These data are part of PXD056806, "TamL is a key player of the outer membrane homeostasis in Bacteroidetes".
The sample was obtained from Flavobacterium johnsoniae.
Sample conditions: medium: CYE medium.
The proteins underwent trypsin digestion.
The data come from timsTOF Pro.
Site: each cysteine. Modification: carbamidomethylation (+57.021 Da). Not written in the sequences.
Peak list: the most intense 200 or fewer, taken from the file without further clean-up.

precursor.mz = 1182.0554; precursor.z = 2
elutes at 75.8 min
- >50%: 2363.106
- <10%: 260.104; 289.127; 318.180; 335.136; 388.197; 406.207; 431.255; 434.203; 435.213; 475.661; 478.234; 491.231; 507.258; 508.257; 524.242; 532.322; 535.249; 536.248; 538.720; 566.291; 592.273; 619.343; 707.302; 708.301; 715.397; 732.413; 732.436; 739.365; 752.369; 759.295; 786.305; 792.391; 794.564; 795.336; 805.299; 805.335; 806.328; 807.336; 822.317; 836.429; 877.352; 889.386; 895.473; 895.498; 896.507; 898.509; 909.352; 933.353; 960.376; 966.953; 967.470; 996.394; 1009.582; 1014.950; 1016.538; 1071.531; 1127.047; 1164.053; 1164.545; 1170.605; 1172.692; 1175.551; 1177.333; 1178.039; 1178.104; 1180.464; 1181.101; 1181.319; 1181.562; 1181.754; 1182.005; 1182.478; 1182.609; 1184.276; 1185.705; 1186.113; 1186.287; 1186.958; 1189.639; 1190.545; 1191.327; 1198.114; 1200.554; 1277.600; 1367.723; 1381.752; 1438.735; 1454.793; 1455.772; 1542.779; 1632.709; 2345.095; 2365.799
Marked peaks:
b3-H2O 260.104
y3 318.180
b4 335.136
a5 406.207
y4 431.255
b5 434.203
a6 507.258
b6 535.249
b7 592.273
y6 619.343
b8 707.302
b8 isotope 708.301
y7-NH3 715.397
y7 732.436
b9-NH3 805.299
b9 822.317
y8 895.498
b10 909.352
b11 996.394
y12 1367.723
precursor 2363.106
First choice: GGYGVTGN[Deamidated]DSSPDFLYLSTIGNK [0.50]
Neutral mass: 2362.096 Da